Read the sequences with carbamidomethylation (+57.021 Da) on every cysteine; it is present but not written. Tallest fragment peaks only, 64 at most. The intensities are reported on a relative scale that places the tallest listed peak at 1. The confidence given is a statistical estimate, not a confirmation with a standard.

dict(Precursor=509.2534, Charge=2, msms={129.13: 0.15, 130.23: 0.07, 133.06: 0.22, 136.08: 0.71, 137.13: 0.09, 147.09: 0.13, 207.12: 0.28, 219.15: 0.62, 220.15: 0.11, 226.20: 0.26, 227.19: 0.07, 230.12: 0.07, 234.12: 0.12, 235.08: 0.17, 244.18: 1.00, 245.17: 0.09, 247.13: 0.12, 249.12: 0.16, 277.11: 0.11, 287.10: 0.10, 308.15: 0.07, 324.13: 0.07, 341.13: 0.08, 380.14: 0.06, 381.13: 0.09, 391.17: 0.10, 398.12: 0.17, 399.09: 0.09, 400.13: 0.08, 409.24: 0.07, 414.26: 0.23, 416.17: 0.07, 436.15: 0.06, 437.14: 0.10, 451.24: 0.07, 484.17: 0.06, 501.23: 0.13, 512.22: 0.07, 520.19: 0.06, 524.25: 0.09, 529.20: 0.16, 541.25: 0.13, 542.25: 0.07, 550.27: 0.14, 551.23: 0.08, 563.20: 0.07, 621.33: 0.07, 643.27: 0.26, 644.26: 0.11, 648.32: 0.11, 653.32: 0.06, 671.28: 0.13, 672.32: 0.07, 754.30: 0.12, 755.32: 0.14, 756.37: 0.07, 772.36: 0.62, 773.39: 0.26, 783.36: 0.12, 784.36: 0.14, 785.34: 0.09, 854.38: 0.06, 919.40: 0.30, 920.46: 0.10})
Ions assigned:
207.12: a(2)
643.27: a(6)
133.06: y(1)
235.08: b(2)
784.36: b(7)
541.25: y(5)
671.28: b(6)
234.12: y(2)
783.36: y(7)
785.34: b(7) isotope
524.25: y(5)-17
672.32: b(6) isotope
854.38: y(8)
Best candidate: YALEHGLTN
Reliability: 0.99
Elemental formula: C45H68N12O15
Calculated mass: 1016.4927 Da
Precursor error: -0.5 ppm
Bond coverage: 6 of 8
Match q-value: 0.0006
Source protein: Two component transcriptional regulator, LuxR family (Tery_4491, Q10W97)
Protein positions: 225-233
Organism: Trichodesmium erythraeum
Precursor neutral mass: 1016.492 Da
Stretches of unproven order: L3-E4, H5-G6

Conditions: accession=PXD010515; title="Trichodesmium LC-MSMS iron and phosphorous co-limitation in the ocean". Taxonomy: Trichodesmium erythraeum IMS101. Sample conditions: strain: IMS101. The peptides come from proteins digested with trypsin. Acquisition was done on Orbitrap Fusion. Fragment tolerance: 0.5 m/z.